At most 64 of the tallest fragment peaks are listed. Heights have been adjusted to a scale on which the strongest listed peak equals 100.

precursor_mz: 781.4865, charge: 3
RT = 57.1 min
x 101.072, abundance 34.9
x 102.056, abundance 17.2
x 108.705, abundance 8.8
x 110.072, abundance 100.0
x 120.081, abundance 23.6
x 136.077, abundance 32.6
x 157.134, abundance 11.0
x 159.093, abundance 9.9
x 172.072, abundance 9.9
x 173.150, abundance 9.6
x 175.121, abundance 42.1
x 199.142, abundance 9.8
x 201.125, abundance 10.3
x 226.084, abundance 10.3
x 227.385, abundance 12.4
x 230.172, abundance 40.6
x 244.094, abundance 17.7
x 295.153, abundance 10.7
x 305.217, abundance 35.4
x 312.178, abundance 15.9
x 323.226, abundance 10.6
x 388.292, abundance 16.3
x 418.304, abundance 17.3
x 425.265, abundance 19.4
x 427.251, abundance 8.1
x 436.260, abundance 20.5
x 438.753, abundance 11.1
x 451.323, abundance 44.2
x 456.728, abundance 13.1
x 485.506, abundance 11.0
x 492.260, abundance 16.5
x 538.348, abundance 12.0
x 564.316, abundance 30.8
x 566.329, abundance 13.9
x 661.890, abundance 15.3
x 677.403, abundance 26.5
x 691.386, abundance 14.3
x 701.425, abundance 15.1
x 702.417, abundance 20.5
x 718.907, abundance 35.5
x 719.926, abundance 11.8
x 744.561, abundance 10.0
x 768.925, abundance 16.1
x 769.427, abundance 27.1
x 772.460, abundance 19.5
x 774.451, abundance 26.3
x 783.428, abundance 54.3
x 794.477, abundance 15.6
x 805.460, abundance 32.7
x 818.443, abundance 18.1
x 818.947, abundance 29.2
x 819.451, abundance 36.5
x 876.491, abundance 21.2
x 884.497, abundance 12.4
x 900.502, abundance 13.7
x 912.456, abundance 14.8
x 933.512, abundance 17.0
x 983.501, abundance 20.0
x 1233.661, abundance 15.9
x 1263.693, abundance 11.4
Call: [TMTpro]-MAGLQALEDIIK[TMTpro]K[TMTpro] (prob. 0.99)
PTMs: a TMTpro tag on the N-terminus, a TMTpro tag on K12 and a TMTpro tag on K13 | Calculated monoisotopic mass: 2341.4225 Da | Matched intensity: 22% | Bond coverage: 7 of 12 | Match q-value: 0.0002 | Protein match: HEAT repeat-containing protein 5B (Heatr5b, Q8C547) | Neutral mass: 2341.438 Da | Order not fixed by the main ion series: A2-G3, L7-D9, I10-K12
Peak labels:
451.32 → y1+
305.22 → whole tag
101.07 → imm Q
805.46 → b5+
564.32 → b3+
677.40 → b4+
876.49 → b6+
436.26 → b1+
102.06 → imm E
1233.66 → b9+

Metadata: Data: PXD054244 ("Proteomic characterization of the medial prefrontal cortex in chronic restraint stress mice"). Origin (species): Mus musculus. Experimental condition: material: medial prefrontal cortex. Proteins were digested with trypsin. Tandem mass spectra were obtained on Orbitrap Fusion Lumos.